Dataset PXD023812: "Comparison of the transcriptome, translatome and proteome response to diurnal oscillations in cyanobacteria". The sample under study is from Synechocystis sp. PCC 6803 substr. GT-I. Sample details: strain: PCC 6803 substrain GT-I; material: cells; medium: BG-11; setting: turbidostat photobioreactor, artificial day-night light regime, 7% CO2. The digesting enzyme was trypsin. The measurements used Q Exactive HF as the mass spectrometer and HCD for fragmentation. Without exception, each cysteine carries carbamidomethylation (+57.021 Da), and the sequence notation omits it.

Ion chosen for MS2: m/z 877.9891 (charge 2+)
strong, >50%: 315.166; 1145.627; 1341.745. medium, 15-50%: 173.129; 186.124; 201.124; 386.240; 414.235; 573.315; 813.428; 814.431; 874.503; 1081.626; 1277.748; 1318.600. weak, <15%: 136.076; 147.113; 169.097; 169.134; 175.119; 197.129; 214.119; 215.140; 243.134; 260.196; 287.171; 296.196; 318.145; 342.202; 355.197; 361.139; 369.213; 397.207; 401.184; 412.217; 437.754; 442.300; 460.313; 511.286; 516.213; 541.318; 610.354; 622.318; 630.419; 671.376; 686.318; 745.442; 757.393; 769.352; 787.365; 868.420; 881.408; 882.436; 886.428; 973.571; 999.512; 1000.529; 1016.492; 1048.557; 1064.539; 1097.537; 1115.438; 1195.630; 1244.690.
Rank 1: SLNVPVPGM(ox)VDAVTVLK
How sure: near certain, 99%
Elemental formula: C78H135N19O24S; Intensity explained: 73%; Bonds covered: 10 of 16; From protein: Allophycocyanin subunit alpha-B (apcD, P72870); Protein positions: 118-134; Species: Synechocystis sp.; Observed mass: 1753.964 Da; Cleavage: one end was not made by the enzyme
Explained peaks:
147.113,y1
169.134,internal VP-CO
173.129,a2
186.124,internal NV-CO
197.129,internal VP
201.124,b2
214.119,internal NV
260.196,y2
287.171,a3
296.196,internal VPV
315.166,b3
386.240,a4
397.207,b4-NH3
401.184,internal VPGM(ox)
414.235,b4
442.300,y4-H2O
460.313,y4
511.286,b5
516.213,internal PGM(ox)VD
541.318,y11-CH4SO 2+
573.315,y11 2+
610.354,b6
630.419,y6
671.376,y13 2+
745.442,y7
1081.626,y11-CH4SO
1145.627,y11
1244.690,y12
1277.748,y13-CH4SO
1341.745,y13